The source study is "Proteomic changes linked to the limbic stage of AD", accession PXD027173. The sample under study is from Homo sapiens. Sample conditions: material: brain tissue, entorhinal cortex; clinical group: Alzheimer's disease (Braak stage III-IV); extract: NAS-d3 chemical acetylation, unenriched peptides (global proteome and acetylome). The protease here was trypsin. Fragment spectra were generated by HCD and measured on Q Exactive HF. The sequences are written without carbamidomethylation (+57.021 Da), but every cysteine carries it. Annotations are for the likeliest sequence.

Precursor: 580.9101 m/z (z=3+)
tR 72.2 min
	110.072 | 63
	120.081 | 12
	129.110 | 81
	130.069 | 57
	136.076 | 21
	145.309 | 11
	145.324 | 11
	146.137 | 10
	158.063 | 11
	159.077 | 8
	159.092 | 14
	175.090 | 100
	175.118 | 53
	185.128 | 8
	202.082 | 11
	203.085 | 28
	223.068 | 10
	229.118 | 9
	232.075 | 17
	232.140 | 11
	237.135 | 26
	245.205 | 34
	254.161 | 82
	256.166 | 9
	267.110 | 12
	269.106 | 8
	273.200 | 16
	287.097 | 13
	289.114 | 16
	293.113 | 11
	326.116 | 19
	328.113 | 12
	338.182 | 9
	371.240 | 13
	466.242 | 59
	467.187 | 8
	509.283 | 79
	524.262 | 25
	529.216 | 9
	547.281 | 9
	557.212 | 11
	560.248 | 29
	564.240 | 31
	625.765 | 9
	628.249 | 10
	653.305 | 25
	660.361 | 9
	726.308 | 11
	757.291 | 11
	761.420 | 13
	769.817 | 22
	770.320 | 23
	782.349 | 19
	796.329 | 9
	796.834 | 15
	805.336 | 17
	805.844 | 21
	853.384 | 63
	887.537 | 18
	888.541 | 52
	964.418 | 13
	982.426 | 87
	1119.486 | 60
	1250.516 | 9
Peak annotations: 110.072 (Imm-H); 136.076 (Imm-Y); 159.077 (int. AS); 159.092 (Imm-W); 175.090 (a2); 175.118 (y1); 202.082 (int. SN); 203.085 (b2); 267.110 (int. HE); 269.106 (int. MH); 289.114 (int. SSN); 338.182 (y2); 467.187 (int. HEAE); 524.262 (y3); 560.248 (y8^2); 625.765 (y9^2); 653.305 (y4); 726.308 (y11^2); 769.817 (y12^2); 770.320 (y12^2 M+1); 782.349 (y5); 796.329 (y13-H2O^2); 796.834 (y13-NH3^2); 805.336 (y13^2); 805.844 (y13^2 M+1); 853.384 (y6); 964.418 (y7-H2O); 982.426 (y7); 1119.486 (y8); 1250.516 (y9)
Plausible peptides:
* MASSNMHEAEEWYR, 0.99
Mods: none; Chemical formula: C73H105N21O25S2; Matched intensity: 50%; Protein: Glial fibrillary acidic protein (GFAP, P14136); Location: 245-258; Observed mass: 1739.708 Da; Peptide ends: one end was not made by the enzyme